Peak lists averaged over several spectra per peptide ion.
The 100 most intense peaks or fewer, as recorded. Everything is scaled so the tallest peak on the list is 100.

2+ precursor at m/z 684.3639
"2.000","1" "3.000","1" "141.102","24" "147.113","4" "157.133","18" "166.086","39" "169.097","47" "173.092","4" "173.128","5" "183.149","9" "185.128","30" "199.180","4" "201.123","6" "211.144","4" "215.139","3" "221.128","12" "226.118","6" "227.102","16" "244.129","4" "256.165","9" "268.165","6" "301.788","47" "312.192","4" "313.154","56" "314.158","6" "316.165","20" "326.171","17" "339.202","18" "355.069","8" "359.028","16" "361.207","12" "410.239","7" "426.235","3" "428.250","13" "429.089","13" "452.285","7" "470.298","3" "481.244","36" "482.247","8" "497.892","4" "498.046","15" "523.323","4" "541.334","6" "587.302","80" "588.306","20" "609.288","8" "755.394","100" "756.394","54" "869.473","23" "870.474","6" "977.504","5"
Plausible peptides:
1. IAATLASTGTPAFF | confident
Chemical formula: C64H98N14O19
Matched intensity: 34%
From protein: Arabinose 5-phosphate isomerase GutQ (gutQ, P17115)
Annotation: y1 166.086 | y2 313.154 | y4 481.244 | b2 185.128 | b3 256.165 | b5 470.298 | b6 541.334 | b4-H2O 339.202 | b5-H2O 452.285 | b6-H2O 523.323 | b10-H2O 869.473 | a2 157.133 | internal AAT-H2O 226.118 | internal AAT 244.129 | internal PAF 316.165 | y2 isotope 314.158 | y4 isotope 482.247 | b10-H2O isotope 870.474

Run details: The biological source of the sample is Escherichia coli. Fragmentation technique: HCD.